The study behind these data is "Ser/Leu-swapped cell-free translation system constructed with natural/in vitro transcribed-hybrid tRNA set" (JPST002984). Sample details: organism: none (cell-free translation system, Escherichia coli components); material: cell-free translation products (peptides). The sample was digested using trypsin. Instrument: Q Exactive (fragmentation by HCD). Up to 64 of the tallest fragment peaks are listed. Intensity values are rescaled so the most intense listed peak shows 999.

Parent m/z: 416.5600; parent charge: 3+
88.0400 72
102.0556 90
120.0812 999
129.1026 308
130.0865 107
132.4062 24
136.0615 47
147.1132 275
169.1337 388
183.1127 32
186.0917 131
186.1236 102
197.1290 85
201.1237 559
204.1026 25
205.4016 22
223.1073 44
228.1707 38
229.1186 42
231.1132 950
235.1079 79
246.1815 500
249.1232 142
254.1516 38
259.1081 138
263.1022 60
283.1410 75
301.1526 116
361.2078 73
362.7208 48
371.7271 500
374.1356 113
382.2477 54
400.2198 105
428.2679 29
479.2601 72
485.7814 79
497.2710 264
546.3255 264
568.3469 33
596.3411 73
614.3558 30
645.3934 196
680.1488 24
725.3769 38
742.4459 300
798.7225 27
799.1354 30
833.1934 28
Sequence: DFDKPVGKDVK (almost certain, 99%)
PTMs: none
Formula: C56H90N14O18
Theoretical neutral mass: 1246.6558 Da
Explained intensity: 64%
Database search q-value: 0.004
Residues whose order the peaks leave open: D1-F2, D3-K4, G7-K8
Ions assigned: F immonium at 120.0812, y2 at 246.1815, y7++ at 371.7271, int PV-CO at 169.1337, y1-H2O at 129.1026, y7 at 742.4459, y1 at 147.1132, int PVGKD at 497.2710, y5 at 546.3255, y6 at 645.3934, int GKD at 301.1526, y1-NH3 at 130.0865, int VGKD at 400.2198, int GK at 186.1236, int PV at 197.1290, a2 at 235.1079, y3 at 361.2078, int PVGKDV at 596.3411, a1 at 88.0400, b2 at 263.1022, int KPVG at 382.2477, y7-H2O++ at 362.7208, int PVG at 254.1516, y2-H2O at 228.1707